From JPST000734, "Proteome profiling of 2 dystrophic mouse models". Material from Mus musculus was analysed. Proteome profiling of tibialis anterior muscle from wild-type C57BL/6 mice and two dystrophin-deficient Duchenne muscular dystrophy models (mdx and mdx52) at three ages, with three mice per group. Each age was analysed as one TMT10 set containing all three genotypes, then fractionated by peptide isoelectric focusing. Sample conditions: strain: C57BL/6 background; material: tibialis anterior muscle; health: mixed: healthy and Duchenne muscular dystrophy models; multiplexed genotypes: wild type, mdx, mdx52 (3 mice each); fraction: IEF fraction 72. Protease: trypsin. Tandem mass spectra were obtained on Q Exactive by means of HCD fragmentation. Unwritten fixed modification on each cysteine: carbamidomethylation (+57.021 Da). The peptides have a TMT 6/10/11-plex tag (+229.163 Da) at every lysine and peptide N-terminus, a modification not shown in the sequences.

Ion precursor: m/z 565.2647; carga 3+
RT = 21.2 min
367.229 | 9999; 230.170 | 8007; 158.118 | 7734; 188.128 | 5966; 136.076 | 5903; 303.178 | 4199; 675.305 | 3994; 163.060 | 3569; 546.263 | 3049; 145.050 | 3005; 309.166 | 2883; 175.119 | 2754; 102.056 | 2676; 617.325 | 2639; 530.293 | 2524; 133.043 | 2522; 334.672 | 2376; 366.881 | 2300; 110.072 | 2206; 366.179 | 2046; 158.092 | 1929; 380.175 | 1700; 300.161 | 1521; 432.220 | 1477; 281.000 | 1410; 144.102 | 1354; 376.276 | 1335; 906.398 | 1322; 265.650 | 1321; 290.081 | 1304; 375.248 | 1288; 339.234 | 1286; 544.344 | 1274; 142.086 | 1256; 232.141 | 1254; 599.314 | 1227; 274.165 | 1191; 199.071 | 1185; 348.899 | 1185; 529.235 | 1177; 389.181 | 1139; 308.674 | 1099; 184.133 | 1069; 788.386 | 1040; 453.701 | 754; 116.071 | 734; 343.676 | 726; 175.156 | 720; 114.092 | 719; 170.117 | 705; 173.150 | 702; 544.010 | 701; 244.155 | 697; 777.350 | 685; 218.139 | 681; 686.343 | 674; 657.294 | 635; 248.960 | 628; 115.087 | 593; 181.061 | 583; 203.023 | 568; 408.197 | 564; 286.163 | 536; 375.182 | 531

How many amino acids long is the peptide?
12 residues in total.

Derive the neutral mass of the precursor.
1692.772 Da, found by subtracting 1.00728 from the m/z and multiplying the difference by 3.

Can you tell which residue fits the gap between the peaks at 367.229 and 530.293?
The difference is 163.064, which corresponds to tyrosine (Y), residue mass 163.063.

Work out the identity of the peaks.
y1 (175.119), y2 (232.141), y3 (303.178), y4 (432.220), y5 (546.263), y6 (675.305), y7 (788.386), b1 (367.229), b2 (530.293), b2(2+) (265.650), b3 (617.325), b3(2+) (309.166), b4 (777.350), b4(2+) (389.181), b5 (906.398), b5(2+) (453.701), y1-NH3 (158.092), y5-NH3 (529.235), y6-H2O (657.294), b3-H2O (599.314), b3-H2O(2+) (300.161), b4-H2O(2+) (380.175), a1 (339.234), CE internal (290.081), imm. E (102.056), imm. H (110.072), imm. C(cam) (133.043), imm. Y (136.076), intact tag (230.170)

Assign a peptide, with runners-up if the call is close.
HYSCEIENEAGR
Confidence: very high
Competing matches: n/a